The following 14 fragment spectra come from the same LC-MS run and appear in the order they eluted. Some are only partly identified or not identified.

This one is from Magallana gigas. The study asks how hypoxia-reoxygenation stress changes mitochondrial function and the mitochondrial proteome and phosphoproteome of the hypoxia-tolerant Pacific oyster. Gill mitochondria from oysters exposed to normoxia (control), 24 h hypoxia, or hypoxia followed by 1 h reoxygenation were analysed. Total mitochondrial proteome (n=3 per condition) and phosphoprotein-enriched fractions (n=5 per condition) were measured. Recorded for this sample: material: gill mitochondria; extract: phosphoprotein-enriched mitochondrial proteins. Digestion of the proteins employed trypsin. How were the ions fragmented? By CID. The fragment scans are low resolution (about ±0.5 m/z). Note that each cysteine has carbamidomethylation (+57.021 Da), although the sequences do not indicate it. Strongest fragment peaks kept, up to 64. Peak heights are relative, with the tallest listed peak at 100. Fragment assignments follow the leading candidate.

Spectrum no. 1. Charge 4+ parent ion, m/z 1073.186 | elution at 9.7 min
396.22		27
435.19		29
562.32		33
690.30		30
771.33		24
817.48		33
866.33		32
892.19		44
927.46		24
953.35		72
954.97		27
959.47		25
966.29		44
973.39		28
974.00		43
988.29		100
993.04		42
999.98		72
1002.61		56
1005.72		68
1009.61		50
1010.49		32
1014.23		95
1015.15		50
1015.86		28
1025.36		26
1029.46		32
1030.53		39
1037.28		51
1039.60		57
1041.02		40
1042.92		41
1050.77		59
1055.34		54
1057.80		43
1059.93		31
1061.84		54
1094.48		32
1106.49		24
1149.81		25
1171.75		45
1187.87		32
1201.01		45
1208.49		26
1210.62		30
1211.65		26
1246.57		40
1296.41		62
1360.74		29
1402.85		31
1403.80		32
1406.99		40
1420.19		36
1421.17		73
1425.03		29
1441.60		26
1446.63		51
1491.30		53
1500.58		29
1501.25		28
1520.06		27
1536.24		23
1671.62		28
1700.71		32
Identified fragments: -
Suggested sequence: no reliable match

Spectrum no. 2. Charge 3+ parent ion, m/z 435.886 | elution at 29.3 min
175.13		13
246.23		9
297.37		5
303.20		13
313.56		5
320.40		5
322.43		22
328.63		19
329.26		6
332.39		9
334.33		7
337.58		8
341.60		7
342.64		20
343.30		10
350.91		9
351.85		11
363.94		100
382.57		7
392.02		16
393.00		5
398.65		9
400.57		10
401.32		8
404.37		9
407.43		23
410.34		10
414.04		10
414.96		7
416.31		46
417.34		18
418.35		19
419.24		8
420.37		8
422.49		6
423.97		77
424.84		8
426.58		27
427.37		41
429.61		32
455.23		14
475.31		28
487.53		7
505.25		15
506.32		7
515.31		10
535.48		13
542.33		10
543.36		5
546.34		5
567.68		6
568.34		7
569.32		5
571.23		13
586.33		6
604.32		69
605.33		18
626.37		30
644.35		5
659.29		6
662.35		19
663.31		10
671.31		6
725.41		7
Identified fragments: -
Suggested sequence: no confident match

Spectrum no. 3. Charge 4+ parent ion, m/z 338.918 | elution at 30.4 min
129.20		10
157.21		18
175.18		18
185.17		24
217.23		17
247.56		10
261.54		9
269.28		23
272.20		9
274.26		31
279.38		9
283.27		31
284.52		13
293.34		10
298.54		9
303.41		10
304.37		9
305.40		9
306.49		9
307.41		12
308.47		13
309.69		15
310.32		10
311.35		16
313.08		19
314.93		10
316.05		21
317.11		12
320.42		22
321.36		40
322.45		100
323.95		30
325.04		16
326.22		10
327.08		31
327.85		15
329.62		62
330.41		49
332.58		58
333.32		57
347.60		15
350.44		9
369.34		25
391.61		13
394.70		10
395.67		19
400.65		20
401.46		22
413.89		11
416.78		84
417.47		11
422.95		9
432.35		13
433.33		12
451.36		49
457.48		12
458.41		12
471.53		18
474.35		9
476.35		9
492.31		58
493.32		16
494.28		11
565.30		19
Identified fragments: -
Suggested sequence: not identified

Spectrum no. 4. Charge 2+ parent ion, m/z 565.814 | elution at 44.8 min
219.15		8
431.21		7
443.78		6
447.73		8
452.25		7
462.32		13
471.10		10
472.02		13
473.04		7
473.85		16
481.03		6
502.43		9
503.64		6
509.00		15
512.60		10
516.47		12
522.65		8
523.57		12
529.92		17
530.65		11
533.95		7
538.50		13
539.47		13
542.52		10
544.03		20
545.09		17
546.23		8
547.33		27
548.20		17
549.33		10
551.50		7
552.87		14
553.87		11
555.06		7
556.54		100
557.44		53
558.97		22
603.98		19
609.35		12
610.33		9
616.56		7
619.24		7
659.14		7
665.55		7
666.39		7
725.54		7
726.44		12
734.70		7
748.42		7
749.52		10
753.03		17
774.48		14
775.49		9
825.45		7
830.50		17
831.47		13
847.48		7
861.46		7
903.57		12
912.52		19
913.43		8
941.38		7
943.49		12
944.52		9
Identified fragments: -
Suggested sequence: no peptide assigned

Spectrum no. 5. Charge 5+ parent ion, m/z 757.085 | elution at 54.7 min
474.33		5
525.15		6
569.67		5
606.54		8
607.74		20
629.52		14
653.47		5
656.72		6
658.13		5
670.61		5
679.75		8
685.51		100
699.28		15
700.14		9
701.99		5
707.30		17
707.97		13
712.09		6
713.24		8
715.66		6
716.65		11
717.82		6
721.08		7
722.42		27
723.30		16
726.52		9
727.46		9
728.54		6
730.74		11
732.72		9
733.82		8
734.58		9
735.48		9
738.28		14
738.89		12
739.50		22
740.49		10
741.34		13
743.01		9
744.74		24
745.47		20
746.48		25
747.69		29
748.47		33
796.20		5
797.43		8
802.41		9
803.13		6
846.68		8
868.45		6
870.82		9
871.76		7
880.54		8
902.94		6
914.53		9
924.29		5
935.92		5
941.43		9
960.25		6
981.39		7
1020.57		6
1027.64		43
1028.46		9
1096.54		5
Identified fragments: -
Suggested sequence: no confident match

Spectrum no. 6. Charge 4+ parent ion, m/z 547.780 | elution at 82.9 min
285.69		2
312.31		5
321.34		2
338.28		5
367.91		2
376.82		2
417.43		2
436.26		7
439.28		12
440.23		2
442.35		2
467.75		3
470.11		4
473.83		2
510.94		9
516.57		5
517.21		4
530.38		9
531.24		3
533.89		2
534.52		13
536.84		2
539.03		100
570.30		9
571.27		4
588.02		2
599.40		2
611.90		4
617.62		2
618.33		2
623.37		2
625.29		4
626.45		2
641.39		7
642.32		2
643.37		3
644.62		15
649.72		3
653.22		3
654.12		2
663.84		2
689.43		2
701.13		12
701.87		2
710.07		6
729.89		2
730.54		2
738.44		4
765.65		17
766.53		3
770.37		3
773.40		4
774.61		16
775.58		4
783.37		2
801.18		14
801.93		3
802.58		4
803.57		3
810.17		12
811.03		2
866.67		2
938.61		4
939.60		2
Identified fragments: -
Suggested sequence: none found

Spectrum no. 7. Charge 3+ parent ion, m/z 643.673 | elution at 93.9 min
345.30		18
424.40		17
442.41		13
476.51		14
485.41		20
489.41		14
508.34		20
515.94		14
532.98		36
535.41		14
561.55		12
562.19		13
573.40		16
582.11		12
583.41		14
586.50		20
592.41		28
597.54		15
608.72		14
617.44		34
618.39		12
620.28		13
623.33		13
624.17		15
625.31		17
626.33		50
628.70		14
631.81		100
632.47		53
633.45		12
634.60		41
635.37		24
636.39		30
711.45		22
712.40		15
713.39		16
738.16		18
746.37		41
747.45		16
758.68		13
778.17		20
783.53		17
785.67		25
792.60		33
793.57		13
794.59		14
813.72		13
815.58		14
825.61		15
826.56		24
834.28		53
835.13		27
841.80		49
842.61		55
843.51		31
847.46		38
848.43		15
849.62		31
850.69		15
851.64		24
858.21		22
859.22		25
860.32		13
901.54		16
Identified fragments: 489.41 (y4), 617.44 (y5 +Q), 746.37 (y6 +E), 847.46 (y7 +T), 794.59 (y14^2+), 626.33 (b6), 592.41 (b11^2+), 778.17 (b14^2+ +EQN), 834.28 (b15^2+ +I), 532.98 (b10-18^2+), 618.39 (y5 isotope), 747.45 (y6 isotope), 848.43 (y7 isotope)
Suggested sequence: VELGNLNQTLTEQNISR (0.90)
Calculated monoisotopic mass: 1927.9963 Da; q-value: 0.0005

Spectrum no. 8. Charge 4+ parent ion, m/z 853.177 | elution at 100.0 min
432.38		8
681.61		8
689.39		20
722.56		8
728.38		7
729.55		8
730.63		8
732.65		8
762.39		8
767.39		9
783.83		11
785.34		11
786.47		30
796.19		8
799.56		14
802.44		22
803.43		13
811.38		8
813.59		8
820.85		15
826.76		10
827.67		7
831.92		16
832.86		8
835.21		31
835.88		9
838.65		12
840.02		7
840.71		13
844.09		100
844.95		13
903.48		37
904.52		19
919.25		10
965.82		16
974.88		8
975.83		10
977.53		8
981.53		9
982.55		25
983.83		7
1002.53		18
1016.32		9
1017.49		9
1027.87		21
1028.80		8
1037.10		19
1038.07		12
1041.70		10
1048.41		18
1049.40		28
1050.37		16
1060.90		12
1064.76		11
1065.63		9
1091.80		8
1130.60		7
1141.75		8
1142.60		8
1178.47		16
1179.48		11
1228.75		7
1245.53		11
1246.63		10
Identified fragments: -
Suggested sequence: not identified

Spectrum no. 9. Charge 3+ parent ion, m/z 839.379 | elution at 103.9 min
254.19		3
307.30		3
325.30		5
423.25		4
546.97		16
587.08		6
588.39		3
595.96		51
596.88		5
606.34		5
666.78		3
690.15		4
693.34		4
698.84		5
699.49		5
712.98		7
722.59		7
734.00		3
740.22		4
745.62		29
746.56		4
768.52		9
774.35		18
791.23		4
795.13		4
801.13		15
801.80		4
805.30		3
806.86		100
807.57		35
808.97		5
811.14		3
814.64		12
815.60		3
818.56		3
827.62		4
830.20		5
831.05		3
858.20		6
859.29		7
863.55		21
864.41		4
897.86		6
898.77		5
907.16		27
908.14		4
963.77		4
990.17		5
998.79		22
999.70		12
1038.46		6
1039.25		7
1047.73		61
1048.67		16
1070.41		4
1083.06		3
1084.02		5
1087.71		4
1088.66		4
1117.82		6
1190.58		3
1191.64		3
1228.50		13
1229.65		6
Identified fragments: -
Suggested sequence: unassigned

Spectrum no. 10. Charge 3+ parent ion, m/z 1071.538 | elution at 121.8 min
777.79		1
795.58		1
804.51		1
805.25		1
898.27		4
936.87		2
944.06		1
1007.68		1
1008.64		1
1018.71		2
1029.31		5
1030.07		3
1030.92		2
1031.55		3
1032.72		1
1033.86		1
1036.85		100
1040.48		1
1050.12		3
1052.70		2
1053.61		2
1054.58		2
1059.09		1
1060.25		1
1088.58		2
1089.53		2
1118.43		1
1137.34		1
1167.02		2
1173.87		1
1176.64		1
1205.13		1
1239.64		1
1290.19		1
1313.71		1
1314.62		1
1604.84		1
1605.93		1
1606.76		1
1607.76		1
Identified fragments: -
Suggested sequence: not identified

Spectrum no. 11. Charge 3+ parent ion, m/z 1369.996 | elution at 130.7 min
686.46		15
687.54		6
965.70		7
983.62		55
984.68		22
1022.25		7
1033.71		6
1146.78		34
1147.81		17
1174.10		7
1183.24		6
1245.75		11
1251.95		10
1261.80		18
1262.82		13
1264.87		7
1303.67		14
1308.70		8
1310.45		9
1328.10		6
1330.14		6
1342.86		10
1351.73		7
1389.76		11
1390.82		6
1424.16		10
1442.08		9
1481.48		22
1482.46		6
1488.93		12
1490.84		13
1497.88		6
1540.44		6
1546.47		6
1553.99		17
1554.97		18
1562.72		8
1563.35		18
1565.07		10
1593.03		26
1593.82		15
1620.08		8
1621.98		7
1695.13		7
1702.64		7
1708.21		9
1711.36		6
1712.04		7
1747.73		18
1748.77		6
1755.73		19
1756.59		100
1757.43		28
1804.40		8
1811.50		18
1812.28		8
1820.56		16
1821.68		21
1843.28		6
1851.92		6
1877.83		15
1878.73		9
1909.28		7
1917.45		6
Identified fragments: -
Suggested sequence: none found

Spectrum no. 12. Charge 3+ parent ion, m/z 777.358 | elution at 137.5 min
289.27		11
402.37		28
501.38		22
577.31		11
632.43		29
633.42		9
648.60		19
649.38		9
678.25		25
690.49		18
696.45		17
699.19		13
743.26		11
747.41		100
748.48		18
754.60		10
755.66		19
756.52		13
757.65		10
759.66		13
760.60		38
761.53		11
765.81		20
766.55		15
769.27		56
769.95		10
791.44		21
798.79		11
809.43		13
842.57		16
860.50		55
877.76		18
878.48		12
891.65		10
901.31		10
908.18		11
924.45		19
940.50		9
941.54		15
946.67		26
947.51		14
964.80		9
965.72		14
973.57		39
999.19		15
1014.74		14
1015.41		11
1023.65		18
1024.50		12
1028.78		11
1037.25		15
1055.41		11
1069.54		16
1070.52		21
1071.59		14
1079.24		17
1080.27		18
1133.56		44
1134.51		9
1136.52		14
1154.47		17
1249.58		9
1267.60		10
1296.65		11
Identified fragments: 577.31 (y4), 289.27 (y4^2+), 747.41 (y6 +VA), 754.60 (y14^2+), 941.54 (y18^2+), 877.76 (b18^2+), 748.48 (y6 isotope)
Suggested sequence: TAIYTAAMEMLGGGSEVANQCR (0.30); alternatively something else (0.70)

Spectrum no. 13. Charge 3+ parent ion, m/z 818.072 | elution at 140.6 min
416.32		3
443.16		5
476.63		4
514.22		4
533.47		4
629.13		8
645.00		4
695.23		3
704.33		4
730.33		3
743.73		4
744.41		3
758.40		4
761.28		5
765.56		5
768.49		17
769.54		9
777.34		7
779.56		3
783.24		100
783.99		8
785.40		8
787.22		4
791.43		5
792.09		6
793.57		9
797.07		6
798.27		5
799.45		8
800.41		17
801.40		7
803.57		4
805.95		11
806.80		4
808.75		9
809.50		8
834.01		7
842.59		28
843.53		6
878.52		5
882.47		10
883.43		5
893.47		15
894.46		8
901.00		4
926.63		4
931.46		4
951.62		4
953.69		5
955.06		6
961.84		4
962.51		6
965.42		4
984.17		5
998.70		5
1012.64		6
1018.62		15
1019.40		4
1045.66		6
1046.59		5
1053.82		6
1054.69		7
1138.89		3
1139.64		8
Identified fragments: -
Suggested sequence: unknown

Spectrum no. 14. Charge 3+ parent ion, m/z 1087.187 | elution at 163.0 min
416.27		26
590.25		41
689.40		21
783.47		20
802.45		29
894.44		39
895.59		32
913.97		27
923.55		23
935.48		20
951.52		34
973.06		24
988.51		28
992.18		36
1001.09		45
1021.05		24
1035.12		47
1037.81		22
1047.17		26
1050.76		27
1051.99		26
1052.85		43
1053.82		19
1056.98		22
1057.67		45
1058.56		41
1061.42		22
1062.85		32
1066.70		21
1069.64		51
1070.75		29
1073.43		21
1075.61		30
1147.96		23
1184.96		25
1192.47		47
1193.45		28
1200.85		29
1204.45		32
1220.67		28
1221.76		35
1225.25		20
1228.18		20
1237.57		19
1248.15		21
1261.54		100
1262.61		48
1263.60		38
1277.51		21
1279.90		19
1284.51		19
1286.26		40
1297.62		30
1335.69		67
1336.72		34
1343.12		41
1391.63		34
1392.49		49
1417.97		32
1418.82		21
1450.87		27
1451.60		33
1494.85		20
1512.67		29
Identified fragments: -
Suggested sequence: no reliable match